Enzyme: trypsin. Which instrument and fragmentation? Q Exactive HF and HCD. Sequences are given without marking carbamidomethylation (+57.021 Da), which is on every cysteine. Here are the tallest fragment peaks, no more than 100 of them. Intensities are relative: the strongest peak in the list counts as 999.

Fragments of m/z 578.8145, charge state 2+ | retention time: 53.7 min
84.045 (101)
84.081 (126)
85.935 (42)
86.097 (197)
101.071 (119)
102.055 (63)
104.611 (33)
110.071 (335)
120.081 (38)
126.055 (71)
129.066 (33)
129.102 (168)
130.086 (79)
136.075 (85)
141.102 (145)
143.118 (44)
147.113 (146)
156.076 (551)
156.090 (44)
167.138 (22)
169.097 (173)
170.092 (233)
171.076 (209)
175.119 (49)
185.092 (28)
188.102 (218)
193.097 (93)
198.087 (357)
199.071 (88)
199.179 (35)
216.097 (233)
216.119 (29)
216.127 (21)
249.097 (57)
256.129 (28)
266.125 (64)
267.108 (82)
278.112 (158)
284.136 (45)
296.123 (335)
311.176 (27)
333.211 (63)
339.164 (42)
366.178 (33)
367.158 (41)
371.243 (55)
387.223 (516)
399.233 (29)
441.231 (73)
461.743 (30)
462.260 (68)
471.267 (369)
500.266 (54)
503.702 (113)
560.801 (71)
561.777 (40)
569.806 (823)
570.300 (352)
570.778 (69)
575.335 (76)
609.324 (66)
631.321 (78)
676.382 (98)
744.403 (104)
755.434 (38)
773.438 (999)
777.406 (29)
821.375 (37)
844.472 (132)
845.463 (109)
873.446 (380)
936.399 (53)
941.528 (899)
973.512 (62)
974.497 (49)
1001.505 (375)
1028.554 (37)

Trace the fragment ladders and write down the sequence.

Neutral precursor mass: 1155.614 Da, from m/z 578.8145 at charge 2+.

y-ion series, C-terminus onward, starting at 19.018 (water plus a proton):
y1 147.113: +128.095 = K
y(n) 333.211: +186.098 = a gap, perhaps W, or S + V
y(n) 462.260: +129.049 = E
y(n) 575.335: +113.075 = L/I
y(n) 676.382: +101.047 = T
y(n) 773.438: +97.056 = P
y(n) 844.472: +71.034 = A
y(n) 941.528: +97.056 = P
y(n) 1028.554: +87.026 = S
Gap between the last y ion and the whole peptide (MH+): 128.07 = Q

Result: QSPAPTLE<186.098>K, incomplete where a mass is shown. Read L as L or I.

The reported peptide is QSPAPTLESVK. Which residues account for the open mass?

186.098 Da is SV, whose residues add up to 186.100.
Its calculated mass is 1155.614 Da, and the precursor gives 1155.614.

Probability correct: 0.99
Peak identities: imm(E-H2O) 84.045, imm(K-NH3) 84.081, imm(L/I) 86.097, a_1+ 101.071, imm(E) 102.055, y_1-H2O+ 129.102, y_1-NH3+ 130.086, int. PA-CO 141.102, y_1+ 147.113, int. PA 169.097, int. SP 185.092, a_2+ 188.102, b_2-H2O+ 198.087, b_2-NH3+ 199.071, b_2+ 216.097, int. SPA 256.129, b_3-NH3+ 296.123, y_3+ 333.211, b_4-H2O+ 366.178, b_4-NH3+ 367.158, y_7++ 387.223, int. PTLE 441.231, y_4+ 462.260, y_9++ 471.267, precursor-H2O++ 569.806, precursor-NH3++ 570.300, y_5+ 575.335, int. PAPTLE 609.324, y_6+ 676.382, y_7-H2O+ 755.434, y_7+ 773.438, y_8+ 844.472, y_9+ 941.528, y_10+ 1028.554